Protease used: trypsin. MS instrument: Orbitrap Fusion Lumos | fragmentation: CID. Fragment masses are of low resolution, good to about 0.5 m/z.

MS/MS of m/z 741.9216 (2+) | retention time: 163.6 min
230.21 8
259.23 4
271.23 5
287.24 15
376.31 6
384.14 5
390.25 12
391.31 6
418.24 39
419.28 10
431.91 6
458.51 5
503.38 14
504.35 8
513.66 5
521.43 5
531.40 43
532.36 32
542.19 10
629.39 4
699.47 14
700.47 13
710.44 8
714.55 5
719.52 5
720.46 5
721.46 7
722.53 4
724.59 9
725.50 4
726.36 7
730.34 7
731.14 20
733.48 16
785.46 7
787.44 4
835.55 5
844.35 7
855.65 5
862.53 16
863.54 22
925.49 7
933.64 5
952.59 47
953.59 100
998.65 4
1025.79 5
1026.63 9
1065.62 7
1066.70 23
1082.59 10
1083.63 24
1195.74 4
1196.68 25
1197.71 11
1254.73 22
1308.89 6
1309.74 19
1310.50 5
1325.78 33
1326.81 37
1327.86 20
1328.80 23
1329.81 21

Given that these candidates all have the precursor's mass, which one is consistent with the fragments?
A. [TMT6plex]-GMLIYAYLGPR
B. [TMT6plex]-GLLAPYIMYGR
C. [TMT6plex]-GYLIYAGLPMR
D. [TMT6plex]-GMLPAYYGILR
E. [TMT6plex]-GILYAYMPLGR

It is D, [TMT6plex]-GMLPAYYGILR. b and y ions matched to peaks: 7 for A, 7 for B, 3 for C, 14 for D and 6 for E.

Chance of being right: 0.99
Fragment matches:
259.23	a1
271.23	y2-17
287.24	b1
390.25	a2
418.24	b2
419.28	b2 isotope
458.51	y4
503.38	a3
531.40	b3
699.47	b5
855.65	y7
862.53	b6
952.59	y8
1065.62	y9
1082.59	b8
1195.74	b9
1196.68	y10
1197.71	y10 isotope
1308.89	b10